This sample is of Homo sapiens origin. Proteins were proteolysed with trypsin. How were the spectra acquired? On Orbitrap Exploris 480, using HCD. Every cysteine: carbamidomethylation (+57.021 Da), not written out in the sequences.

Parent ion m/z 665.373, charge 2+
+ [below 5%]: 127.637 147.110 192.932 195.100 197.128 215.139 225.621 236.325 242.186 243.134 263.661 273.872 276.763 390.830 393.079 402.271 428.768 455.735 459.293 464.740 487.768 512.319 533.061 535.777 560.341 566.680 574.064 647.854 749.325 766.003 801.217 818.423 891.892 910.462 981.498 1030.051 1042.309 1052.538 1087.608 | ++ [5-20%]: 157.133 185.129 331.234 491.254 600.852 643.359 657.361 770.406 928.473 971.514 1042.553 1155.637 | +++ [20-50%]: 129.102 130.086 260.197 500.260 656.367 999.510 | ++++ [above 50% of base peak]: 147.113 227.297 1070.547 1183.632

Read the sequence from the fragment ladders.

The 2+ precursor at m/z 665.373 corresponds to a neutral mass of 1328.731 Da.

The y ions, taken from the C-terminus, build up from water plus a proton (19.018):
y1 147.113: +128.095 = K
y2 260.197: +113.084 = L/I
y3 331.234: +71.037 = A
y4 402.271: +71.037 = A
y5 459.293: +57.022 = G
y6 560.341: +101.048 = T
y8 818.423: +258.082 = possibly E + E
y10 1087.608: +269.185 = a mass that would fit L/I + R
What is left from the last y ion to MH+: 242.13 = a mass that would fit E + L/I, or K + N

b series | from N-terminus | start H+ (1.007):
b2 243.134: +242.127 = a mass that would fit E + L/I, or K + N
b4 512.319: +269.185 = a mass that would fit L/I + R
b6 770.406: +258.087 = possibly E + E
b8 928.473: +158.067 = a mass that would fit A + S, or G + T
b9 999.510: +71.037 = A
b10 1070.547: +71.037 = A
b11 1183.632: +113.085 = L/I
From the last b ion up to MH+ less water: 128.10 = K

Sequence with mass gaps: <gap 242.127><gap 269.185><gap 258.087>TGAALK. Mass does not tell L from I, so L stands for either.

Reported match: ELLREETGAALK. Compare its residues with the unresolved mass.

The gap of 242.127 is EL, calculated 242.127.
The gap of 269.185 is LR, calculated 269.185.
The gap of 258.087 is EE, calculated 258.085.
The whole peptide comes to 1328.730 Da, against 1328.731 measured.

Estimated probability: 0.99
Annotation: 129.102 [y1-H2O] | 130.086 [y1-NH3] | 147.113 [y1] | 157.133 [internal AL-CO] | 185.129 [internal AL] | 215.139 [a2] | 242.186 [y2-H2O] | 243.134 [b2] | 260.197 [y2] | 331.234 [y3] | 402.271 [y4] | 455.735 [b8-H2O++] | 459.293 [y5] | 464.740 [b8++] | 487.768 [y9++] | 491.254 [b9-H2O++] | 500.260 [b9++] | 512.319 [b4] | 535.777 [b10++] | 560.341 [y6] | 600.852 [y11++] | 656.367 [parent-H2O++] | 770.406 [b6] | 818.423 [y8] | 910.462 [b8-H2O] | 928.473 [b8] | 971.514 [a9] | 981.498 [b9-H2O] | 999.510 [b9] | 1042.553 [a10] | 1052.538 [b10-H2O] | 1070.547 [b10] | 1087.608 [y10] | 1155.637 [a11] | 1183.632 [b11]